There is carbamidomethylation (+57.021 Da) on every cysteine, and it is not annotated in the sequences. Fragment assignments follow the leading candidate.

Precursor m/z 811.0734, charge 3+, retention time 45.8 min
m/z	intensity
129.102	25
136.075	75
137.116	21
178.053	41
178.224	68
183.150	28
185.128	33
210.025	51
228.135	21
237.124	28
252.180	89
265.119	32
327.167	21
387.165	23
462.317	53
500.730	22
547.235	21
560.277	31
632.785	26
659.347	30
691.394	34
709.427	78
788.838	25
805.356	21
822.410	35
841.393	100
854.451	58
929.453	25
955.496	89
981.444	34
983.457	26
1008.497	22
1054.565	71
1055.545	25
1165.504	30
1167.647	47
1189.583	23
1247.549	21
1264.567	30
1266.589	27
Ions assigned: y2 252.180; y4 462.317; y7 691.394; y8 854.451; y9 955.496; y10 1054.565; y11 1167.647; b2 265.119; b10 1165.504; b11 1264.567; y1-H2O 137.116; b11-NH3 1247.549; a2 237.124; int(QV) 228.135; int(PTQ) 327.167; imm. Y 136.075
Match: YTPTQQGNM[+15.9949]QVLVTYGGDPIPK[+8.0142] [highly likely]
PTMs: oxidation on M9 and a heavy SILAC label on K22; Formula: C101[13C]6H167N25[15N]2O35S; Calculated mass: 2430.1981 Da; Precursor mass error: +0.1 ppm; Explained intensity: 46%; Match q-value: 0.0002; Organism: Homo sapiens

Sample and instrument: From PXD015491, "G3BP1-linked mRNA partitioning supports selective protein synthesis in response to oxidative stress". Sample from Homo sapiens. Cleaved with trypsin. Instrument: Orbitrap Fusion Lumos; fragmentation: HCD.